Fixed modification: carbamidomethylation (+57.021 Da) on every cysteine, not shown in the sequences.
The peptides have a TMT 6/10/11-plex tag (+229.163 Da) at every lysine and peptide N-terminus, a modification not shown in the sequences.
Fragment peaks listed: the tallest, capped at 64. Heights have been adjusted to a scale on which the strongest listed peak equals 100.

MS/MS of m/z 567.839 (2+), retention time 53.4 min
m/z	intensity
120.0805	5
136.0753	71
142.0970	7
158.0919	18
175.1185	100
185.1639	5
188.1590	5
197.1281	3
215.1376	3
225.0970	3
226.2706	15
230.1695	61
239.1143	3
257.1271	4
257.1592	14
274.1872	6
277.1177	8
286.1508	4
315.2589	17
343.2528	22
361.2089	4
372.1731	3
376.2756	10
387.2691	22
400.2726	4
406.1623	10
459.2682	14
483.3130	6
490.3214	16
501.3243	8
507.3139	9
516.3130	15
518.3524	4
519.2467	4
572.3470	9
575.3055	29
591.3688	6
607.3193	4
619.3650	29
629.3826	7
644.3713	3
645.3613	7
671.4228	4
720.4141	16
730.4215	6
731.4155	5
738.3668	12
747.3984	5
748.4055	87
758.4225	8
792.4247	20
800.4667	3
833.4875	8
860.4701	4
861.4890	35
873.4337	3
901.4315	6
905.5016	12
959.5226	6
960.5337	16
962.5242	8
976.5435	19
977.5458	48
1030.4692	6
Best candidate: LFEELVR
Match confidence: 99%
Mods: only the fixed ones
Chemical formula: C50[13C]4H88N11[15N]O14
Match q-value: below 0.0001
Taxon: Homo sapiens
Observed mass: 1133.663 Da
Peak annotations: 120.0805 (immonium F), 158.0919 (y(1)-NH3), 175.1185 (y(1)), 230.1695 (intact tag), 257.1592 (y(2)-NH3), 274.1872 (y(2)), 277.1177 (internal-FE), 315.2589 (a(1)), 343.2528 (b(1)), 372.1731 (internal-EEL), 387.2691 (y(3)), 406.1623 (internal-FEE), 490.3214 (b(2)), 516.3130 (y(4)), 519.2467 (internal-FEEL), 591.3688 (a(3)), 619.3650 (b(3)), 645.3613 (y(5)), 720.4141 (a(4)), 748.4055 (b(4)), 792.4247 (y(6)), 861.4890 (b(5))

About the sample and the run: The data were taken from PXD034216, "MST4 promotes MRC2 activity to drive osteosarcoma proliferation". The sample originates from Homo sapiens. Cell pellets lysed in SDT buffer, FASP trypsin digestion, TMT 6-plex labelling, high-pH reverse-phase fractionation, nanoLC C18 separation, Orbitrap data-dependent top10 HCD acquisition in positive mode. Proteolysis: trypsin. Note that the data were acquired on Orbitrap Fusion with HCD fragmentation.